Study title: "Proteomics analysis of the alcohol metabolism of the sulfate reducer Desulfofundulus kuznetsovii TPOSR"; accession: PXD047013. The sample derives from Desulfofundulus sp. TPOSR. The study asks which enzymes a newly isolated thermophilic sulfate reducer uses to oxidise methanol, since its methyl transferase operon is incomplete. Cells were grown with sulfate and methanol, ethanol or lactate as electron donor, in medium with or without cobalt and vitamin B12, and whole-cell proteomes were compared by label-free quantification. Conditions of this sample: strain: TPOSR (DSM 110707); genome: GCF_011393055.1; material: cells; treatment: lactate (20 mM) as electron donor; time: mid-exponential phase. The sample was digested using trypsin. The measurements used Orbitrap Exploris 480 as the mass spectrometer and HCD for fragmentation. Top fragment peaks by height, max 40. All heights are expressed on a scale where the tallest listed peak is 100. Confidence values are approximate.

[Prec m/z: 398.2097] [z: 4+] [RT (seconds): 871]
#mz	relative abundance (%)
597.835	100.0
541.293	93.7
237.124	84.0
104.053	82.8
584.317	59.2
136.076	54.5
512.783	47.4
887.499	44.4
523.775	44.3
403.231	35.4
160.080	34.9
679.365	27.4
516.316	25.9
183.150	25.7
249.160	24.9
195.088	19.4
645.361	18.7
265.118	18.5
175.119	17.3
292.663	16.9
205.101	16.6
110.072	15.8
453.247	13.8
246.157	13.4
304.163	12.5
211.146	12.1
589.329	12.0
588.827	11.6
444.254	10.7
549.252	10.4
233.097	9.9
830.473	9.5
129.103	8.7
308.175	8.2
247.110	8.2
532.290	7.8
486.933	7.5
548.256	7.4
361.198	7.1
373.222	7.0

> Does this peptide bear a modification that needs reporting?
None to report.

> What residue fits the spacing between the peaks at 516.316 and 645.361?
Subtraction gives 129.045, which matches the residue mass of glutamate (E) (129.043).

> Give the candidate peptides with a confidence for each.
MTYIGHGGKEIVER
Probability: 99%

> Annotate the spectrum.
175.12: y1, 304.16: y2, 403.23: y3, 516.32: y4, 645.36: y5, 830.47: y7, 887.50: y8, 444.25: y8 2+, 512.78: y9 2+, 541.29: y10 2+, 361.20: y10 3+, 597.84: y11 2+, 679.37: y12 2+, 453.25: y12 3+, 486.93: y13 3+, 233.10: b2, 532.29: y10-H2O 2+, 588.83: y11-H2O 2+, 589.33: y11-NH3 2+, 548.26: b5-H2O, 205.10: a2, 195.09: int(GH), 237.12: int(TY-CO), 247.11: int(TY-H2O), 265.12: int(TY), 308.18: int(IGH), 104.05: M immonium, 110.07: H immonium, 136.08: Y immonium

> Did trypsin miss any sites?
1, located after K9.

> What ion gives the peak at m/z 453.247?
m/z 453.247 represents y12 3+, namely the last 12 residues (YIGHGGKEIVER), charge 3+.

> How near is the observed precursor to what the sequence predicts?
We calculate m/z 398.2081, so the error is +4.1 ppm.

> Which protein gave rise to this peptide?
sulfate adenylyltransferase (SAMN02745219_03055, A0A1M6L4S9, Desulfofundulus thermosubterraneus), residues 1 to 14.